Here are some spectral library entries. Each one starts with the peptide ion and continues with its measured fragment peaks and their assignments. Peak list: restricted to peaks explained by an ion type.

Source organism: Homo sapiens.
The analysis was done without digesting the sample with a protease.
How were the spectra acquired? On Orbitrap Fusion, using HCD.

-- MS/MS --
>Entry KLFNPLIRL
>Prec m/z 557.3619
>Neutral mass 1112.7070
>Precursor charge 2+
Ion m/z, Rel. Int., ion
84.081, 100, K-NH3 immonium
86.097, 36, L/I immonium
101.108, 6, a1
120.081, 19, F immonium
132.103, 7, y1
183.151, 8, int PL-CO
211.146, 12, int PL
224.178, 8, b2-H2O
225.161, 4, b2-NH3
242.188, 6, b2
262.121, 9, int FN
271.179, 6, y2-NH3
288.206, 7, y2
325.190, 5, int NPL
371.247, 6, b3-H2O
389.258, 5, b3
401.290, 5, y3
486.276, 6, b4-NH3
548.853, 8, precursor-NH3++
594.402, 5, y5-NH3
611.430, 50, y5
725.473, 28, y6
872.543, 91, y7
985.627, 43, y8
Probability correct: 99%